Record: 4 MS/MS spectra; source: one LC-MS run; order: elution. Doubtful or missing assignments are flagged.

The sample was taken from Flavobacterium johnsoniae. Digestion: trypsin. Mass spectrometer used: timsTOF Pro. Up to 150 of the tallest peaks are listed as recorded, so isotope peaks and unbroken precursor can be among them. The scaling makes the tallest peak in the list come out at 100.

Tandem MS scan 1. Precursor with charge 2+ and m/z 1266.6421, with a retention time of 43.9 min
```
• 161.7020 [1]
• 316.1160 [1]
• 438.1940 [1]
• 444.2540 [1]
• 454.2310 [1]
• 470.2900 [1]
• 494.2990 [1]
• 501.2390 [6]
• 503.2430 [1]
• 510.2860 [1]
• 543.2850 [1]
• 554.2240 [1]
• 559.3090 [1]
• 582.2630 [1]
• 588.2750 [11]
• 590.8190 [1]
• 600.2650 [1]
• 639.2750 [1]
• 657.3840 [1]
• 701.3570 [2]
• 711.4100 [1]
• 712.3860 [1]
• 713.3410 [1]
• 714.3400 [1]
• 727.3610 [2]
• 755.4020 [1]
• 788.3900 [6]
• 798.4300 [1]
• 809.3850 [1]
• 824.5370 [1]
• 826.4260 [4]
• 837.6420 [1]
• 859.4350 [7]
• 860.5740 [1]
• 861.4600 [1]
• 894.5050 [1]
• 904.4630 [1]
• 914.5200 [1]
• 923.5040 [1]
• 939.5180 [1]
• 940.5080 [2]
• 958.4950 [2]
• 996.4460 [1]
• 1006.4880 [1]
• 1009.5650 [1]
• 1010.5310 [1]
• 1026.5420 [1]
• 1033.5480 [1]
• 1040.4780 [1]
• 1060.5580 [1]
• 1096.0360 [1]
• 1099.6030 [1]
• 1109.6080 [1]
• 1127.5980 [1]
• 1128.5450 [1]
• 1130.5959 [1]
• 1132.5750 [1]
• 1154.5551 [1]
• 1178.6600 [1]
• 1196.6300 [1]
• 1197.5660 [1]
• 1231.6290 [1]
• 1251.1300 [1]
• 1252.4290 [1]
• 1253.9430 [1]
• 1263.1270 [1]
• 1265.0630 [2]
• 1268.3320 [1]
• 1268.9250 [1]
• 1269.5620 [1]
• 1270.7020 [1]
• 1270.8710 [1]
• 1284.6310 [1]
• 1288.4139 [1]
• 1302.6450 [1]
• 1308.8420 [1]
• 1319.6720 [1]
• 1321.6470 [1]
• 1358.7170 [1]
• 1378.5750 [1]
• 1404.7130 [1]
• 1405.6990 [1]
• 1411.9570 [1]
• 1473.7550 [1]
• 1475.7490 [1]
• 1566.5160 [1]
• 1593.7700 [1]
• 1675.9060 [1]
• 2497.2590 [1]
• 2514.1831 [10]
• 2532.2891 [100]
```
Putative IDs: {"LLDEANAVLSTSSTATVASLSPNDR": "90%"}
Order taken from the database: L1-D3, E4-A7, T14-A15, P22-R25
Assigned peaks: 501.2390 y4, 588.2750 y5, 701.3570 y6, 788.3900 y7, 859.4350 y8, 958.4950 y9, 1231.6290 y12, 1405.6990 y14, 1593.7700 y16, 1096.0360 y22++, 727.3610 b7, 826.4260 b8, 939.5180 b9, 1026.5420 b10, 1127.5980 b11, 1473.7550 b15, 1196.6300 b12-H2O, 1284.6310 b13-NH3, 798.4300 a8, 1099.6030 a11, 2532.2891 parent, 316.1160 internal DEA

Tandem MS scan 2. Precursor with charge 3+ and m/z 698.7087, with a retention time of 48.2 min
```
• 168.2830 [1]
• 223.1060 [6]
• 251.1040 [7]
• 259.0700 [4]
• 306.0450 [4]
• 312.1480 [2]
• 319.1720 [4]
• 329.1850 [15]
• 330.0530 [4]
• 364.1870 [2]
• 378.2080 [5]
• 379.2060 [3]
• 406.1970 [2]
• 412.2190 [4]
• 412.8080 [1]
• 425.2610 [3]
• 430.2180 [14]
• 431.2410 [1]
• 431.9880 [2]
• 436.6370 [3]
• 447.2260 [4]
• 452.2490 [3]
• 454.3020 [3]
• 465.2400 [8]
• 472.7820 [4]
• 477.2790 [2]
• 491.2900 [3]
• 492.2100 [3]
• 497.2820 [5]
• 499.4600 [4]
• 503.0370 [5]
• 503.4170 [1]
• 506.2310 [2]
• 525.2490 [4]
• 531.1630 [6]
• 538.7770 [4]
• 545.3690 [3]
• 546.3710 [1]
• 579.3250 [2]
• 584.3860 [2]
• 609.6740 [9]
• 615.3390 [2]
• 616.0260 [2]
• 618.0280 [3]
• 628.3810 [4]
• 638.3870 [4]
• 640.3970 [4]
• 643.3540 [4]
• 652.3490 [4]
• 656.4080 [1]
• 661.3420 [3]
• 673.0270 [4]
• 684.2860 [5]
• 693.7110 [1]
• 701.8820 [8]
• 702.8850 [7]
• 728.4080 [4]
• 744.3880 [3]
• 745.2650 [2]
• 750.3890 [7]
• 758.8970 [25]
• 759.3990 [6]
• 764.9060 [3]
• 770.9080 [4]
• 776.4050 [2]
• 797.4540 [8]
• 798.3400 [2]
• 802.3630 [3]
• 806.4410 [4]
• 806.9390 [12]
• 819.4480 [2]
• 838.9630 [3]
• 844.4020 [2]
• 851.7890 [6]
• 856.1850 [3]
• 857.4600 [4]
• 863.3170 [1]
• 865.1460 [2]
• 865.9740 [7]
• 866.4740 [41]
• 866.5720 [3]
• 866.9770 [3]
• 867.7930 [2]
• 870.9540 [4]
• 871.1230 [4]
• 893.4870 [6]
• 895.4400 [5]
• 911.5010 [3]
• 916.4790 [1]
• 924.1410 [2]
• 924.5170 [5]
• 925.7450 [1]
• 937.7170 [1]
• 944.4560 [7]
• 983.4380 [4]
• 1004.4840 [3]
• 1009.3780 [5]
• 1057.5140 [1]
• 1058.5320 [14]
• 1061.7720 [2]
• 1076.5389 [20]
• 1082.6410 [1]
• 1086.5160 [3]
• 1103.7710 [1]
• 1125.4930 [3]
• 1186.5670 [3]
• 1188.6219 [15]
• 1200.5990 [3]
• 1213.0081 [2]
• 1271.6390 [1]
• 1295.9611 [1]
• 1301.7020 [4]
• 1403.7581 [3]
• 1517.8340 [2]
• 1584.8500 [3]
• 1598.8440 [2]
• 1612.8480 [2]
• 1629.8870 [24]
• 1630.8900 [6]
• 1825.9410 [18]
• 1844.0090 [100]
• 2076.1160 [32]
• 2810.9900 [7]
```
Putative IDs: {"SYLTLNTIIYDHDLSVVK": "99%"}
Order taken from the database: S1-Y2, I9-D11, H12-D13, L14-K18
Assigned peaks: 545.3690 y5, 797.4540 y7, 1188.6219 y10, 1301.7020 y11, 701.8820 y12++, 758.8970 y13++, 1629.8870 y14, 865.9740 y15++, 1844.0090 y16, 251.1040 b2, 364.1870 b3, 465.2400 b4, 643.3540 y6-NH3, 895.4400 y8-NH3, 1057.5140 y9-H2O, 1058.5320 y9-NH3, 750.3890 y13-NH3++, 1612.8480 y14-NH3, 806.4410 y14-H2O++, 806.9390 y14-NH3++, 857.4600 y15-NH3++, 447.2260 b4-H2O, 223.1060 a2, 329.1850 internal TLN, 491.2900 internal YLTL, 546.3710 y5 M+1, 759.3990 y13++ M+1, 1630.8900 y14 M+1

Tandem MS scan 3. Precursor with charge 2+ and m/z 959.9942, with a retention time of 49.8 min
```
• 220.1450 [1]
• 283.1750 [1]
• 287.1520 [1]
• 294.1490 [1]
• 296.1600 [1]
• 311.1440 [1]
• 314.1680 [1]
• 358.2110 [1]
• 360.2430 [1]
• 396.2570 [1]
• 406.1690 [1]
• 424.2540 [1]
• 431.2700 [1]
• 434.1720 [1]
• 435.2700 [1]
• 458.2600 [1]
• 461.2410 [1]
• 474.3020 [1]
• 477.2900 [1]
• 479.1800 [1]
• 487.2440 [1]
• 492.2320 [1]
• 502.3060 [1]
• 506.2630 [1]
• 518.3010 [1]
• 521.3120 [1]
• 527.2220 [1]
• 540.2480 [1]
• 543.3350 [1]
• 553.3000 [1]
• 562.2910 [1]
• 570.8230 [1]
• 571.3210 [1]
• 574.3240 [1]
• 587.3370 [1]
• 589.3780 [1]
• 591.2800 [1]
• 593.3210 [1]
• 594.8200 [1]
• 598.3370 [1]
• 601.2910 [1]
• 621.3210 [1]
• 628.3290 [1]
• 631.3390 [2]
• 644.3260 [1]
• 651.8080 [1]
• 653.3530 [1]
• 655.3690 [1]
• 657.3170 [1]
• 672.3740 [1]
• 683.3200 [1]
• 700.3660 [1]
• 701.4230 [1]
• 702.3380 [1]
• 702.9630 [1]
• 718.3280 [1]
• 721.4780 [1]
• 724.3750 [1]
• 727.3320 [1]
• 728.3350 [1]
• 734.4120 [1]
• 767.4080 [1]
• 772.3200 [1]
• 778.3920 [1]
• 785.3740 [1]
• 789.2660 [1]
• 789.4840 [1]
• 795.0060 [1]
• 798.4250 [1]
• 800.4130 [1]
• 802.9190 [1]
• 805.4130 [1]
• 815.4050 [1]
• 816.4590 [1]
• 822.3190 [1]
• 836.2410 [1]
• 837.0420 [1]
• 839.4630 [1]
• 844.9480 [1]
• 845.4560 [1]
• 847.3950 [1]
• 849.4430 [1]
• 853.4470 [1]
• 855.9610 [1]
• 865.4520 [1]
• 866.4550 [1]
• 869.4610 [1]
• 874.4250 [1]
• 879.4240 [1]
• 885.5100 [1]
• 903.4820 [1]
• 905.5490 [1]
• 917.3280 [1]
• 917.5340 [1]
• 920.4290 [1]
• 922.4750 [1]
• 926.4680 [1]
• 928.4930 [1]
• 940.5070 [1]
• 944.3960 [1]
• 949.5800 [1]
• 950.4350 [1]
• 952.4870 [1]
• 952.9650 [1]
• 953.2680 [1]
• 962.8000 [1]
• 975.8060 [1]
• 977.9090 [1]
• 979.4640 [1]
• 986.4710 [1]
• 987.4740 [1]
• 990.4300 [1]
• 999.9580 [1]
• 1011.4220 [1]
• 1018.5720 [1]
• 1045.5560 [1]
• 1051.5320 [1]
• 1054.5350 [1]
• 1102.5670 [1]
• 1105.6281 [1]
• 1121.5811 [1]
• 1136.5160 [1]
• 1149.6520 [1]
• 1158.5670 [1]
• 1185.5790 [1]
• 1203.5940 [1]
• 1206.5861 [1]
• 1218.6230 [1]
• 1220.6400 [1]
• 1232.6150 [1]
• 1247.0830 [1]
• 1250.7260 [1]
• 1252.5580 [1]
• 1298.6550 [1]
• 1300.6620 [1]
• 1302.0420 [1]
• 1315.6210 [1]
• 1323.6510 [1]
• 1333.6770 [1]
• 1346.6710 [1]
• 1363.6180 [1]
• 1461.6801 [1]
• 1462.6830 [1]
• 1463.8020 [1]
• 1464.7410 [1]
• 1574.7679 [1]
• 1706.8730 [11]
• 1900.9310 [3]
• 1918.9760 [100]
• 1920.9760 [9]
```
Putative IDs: {"SKEIYLMNAAEAYFLR": "60%", "other": "40%"}
Assigned peaks: 435.2700 y3, 598.3370 y4, 798.4250 y6, 869.4610 y7, 940.5070 y8, 1054.5350 y9, 1185.5790 y10, 1298.6550 y11, 458.2600 b4, 621.3210 b5, 734.4120 b6, 865.4520 b7, 1121.5811 b10, 922.4750 y8-H2O, 1232.6150 b11-H2O, 1918.9760 parent, 866.4550 b7 M+1

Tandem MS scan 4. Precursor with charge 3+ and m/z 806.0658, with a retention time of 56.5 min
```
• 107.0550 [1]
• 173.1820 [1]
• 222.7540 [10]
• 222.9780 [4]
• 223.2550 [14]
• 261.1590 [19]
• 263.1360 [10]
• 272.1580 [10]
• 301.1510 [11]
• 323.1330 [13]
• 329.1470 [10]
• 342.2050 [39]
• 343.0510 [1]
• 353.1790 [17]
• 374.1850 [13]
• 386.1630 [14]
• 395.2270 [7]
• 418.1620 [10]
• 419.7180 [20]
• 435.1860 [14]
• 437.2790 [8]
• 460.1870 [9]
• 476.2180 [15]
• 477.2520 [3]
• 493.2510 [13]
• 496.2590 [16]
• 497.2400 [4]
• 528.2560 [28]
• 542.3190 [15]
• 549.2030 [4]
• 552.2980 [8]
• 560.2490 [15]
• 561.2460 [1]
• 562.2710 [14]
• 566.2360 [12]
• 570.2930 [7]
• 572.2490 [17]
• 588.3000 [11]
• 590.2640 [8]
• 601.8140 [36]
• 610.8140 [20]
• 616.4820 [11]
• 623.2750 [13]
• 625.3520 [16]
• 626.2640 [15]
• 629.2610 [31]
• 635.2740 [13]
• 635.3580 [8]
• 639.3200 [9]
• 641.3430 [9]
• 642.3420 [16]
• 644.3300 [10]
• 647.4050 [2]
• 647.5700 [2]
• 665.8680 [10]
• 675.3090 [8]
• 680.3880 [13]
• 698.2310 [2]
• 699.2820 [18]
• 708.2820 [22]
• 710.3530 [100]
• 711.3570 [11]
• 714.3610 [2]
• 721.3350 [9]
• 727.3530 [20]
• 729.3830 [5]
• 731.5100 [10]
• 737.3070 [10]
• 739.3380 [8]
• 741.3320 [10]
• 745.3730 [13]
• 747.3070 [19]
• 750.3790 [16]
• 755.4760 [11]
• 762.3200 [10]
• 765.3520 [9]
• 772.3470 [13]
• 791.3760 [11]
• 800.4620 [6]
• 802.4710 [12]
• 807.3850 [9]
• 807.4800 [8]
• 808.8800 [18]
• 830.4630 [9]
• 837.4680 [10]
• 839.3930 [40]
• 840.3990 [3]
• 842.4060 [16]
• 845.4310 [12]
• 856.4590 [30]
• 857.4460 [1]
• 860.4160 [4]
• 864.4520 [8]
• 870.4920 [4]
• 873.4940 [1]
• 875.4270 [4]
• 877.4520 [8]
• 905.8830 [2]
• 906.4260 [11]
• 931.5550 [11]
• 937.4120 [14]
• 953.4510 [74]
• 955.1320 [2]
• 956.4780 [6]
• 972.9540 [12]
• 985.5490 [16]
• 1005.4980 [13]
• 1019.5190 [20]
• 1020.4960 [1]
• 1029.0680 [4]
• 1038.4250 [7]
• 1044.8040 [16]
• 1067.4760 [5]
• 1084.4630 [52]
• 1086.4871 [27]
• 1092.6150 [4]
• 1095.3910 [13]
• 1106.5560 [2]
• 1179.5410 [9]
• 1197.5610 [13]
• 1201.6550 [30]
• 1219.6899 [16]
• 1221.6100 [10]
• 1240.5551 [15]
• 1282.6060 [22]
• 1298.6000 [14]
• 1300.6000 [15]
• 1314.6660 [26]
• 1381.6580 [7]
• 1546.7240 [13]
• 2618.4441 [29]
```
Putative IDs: {"IDLLDASQYVTIMNEAYTNGGK": "99%"}
Order taken from the database: I1-L3, L4-A6, S7-Q8, Y17-N19, G20-K22
Assigned peaks: 261.1590 y3, 639.3200 y6, 710.3530 y7, 839.3930 y8, 953.4510 y9, 1084.4630 y10, 1197.5610 y11, 1298.6000 y12, 342.2050 b3, 641.3430 b6, 856.4590 b8, 1019.5190 b9, 1179.5410 y11-H2O, 772.3470 y14-NH3++, 972.9540 y18-NH3++, 437.2790 b4-H2O, 552.2980 b5-H2O, 711.3570 y7 M+1, 840.3990 y8 M+1